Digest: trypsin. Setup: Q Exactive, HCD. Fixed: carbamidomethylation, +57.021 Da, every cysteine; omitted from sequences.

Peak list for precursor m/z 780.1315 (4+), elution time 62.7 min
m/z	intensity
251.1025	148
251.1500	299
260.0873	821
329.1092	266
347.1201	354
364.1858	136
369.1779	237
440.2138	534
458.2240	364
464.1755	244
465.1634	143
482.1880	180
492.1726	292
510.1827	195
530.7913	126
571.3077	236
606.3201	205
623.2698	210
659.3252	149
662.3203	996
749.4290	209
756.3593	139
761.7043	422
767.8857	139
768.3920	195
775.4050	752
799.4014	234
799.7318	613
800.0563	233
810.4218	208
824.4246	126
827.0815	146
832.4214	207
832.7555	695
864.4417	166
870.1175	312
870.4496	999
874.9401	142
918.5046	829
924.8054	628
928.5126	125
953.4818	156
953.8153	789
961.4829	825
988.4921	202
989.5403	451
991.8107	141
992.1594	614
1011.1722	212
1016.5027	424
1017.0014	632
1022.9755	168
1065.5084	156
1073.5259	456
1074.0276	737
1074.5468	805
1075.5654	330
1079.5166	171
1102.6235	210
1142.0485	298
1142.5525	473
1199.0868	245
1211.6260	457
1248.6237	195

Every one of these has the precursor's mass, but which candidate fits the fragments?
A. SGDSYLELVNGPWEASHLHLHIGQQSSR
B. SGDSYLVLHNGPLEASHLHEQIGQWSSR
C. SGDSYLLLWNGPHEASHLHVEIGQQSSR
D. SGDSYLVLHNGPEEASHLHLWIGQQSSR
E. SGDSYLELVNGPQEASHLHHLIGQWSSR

Answer: D
b and y ions matched in the spectrum: 10 for A, 15 for B, 10 for C, 19 for D and 9 for E.

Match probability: 0.99
Annotation:
m/z 260.0873: b3+
m/z 329.1092: b4-H2O+
m/z 347.1201: b4+
m/z 364.1858: SYL internal
m/z 482.1880: a5+
m/z 492.1726: b5-H2O+
m/z 510.1827: b5+
m/z 606.3201: y10++
m/z 623.2698: b6+
m/z 662.3203: y6+
m/z 761.7043: y20+++
m/z 775.4050: y7+
m/z 799.4014: y21+++
m/z 799.7318: y21+++ isotope
m/z 810.4218: y14++
m/z 832.4214: y22+++
m/z 870.1175: y23+++
m/z 874.9401: y15++
m/z 953.4818: y25+++
m/z 961.4829: y8+
m/z 1016.5027: y18++
m/z 1017.0014: y18++ isotope
m/z 1073.5259: y19++
m/z 1074.0276: y19++ isotope
m/z 1142.0485: y20++
m/z 1142.5525: y20++ isotope
m/z 1211.6260: y10+